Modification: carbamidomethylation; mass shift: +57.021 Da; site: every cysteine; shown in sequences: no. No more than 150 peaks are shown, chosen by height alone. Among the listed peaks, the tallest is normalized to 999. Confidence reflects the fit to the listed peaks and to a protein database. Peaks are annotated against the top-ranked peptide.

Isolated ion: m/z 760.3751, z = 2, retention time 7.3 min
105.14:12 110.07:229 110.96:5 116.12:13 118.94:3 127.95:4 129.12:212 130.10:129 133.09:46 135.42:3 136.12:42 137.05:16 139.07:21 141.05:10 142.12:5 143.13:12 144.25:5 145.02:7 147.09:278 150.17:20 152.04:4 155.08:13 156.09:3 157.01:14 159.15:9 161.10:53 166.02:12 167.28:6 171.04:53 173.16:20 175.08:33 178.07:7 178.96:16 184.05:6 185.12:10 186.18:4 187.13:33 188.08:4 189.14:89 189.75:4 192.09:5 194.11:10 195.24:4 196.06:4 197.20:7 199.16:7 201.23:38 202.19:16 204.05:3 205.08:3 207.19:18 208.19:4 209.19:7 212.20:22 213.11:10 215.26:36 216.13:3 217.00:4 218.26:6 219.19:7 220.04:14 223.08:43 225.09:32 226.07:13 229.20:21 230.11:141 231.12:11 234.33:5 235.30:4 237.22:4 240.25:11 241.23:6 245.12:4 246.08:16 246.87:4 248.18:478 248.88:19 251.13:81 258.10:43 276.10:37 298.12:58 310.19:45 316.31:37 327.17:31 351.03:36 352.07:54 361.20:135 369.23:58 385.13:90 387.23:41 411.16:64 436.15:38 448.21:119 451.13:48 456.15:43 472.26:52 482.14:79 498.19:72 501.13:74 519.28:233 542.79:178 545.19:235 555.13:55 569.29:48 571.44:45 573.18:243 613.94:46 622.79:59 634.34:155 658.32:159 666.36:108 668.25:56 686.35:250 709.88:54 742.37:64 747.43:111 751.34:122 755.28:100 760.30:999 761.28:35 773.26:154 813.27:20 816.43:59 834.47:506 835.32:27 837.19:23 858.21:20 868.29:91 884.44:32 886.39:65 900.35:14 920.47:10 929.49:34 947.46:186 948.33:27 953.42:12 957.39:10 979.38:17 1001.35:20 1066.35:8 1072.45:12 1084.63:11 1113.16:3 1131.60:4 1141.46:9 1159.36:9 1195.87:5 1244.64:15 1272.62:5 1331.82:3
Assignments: 147.09 is y1 +K; 248.18 is y2 +T; 361.20 is y3 +L; 448.21 is y4 +S; 519.28 is y5 +A; 634.34 is y6 +D; 747.43 is y7 +I; 834.47 is y8 +S; 947.46 is y9 +L; 1084.63 is y10 +H; 542.79 is y10^2+; 1244.64 is y11 +C; 622.79 is y11^2+; 666.36 is y12^2+ +S; 709.88 is y13^2+ +S; 189.14 is b2 +TS; 276.10 is b3 +S; 436.15 is b4 +C; 573.18 is b5 +H; 686.35 is b6 +L; 773.26 is b7 +S; 387.23 is b7^2+; 886.39 is b8 +I; 1001.35 is b9 +D; 1072.45 is b10 +A; 129.12 is y1-18; 230.11 is y2-18; 816.43 is y8-18; 929.49 is y9-18; 613.94 is y11-18^2+; 171.04 is b2-18; 258.10 is b3-18; 555.13 is b5-18; 668.25 is b6-18; 755.28 is b7-18; 868.29 is b8-18; 161.10 is a2; 545.19 is a5; 658.32 is a6; 751.34 is p-18^2+; 110.07 is immonium H; 835.32 is y8 isotope; 948.33 is y9 isotope
Suggested sequence: TSSCHLSIDASLTK (firm)
PTMs: only the fixed ones
Calculated mass: 1518.7348 Da
Mass error: +0.6 ppm

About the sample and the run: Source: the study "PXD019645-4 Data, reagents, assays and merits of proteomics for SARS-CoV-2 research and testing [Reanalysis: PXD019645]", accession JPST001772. Digestion: trypsin. Spectrometer: Orbitrap Fusion Lumos. Fragment masses are of low resolution, good to about 0.5 m/z.